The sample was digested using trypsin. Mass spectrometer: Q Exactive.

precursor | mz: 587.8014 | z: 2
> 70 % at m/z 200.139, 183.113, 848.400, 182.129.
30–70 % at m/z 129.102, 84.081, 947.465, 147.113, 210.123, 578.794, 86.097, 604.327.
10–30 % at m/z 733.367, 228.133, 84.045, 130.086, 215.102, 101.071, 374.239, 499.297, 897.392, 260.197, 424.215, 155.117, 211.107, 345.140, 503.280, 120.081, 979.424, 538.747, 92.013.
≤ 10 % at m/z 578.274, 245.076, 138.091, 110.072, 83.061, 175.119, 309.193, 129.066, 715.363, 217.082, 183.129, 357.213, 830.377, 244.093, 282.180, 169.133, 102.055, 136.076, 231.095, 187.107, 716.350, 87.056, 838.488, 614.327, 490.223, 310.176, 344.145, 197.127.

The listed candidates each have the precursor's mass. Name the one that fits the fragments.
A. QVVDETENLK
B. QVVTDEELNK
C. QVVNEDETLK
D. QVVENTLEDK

A
b and y ions matched: 9 for A, 6 for B, 5 for C and 4 for D.

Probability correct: 99%
Annotation: 200.139: a2+; 848.400: y7+; 129.102: y1-H2O+; 84.081: immonium K-NH3; 947.465: y8+; 147.113: y1+; 210.123: b2-H2O+; 578.794: precursor-H2O++; 86.097: immonium L/I; 604.327: y5+; 733.367: y6+; 228.133: b2+; 84.045: immonium E-H2O; 130.086: y1-NH3+; 215.102: VD internal; 101.071: a1+; 374.239: y3+; 897.392: b8-H2O+; 260.197: y2+; 424.215: b4-H2O+; 211.107: b2-NH3+; 345.140: TEN internal; 503.280: y4+; 245.076: DE internal; 309.193: b3-H2O+; 715.363: y6-H2O+; 217.082: DE-CO internal; 357.213: y3-NH3+; 830.377: y7-H2O+; 244.093: EN internal; 102.055: immonium E; 231.095: ET internal; 187.107: VD-CO internal; 716.350: y6-NH3+; 87.056: immonium N; 310.176: b3-NH3+; 344.145: VDE internal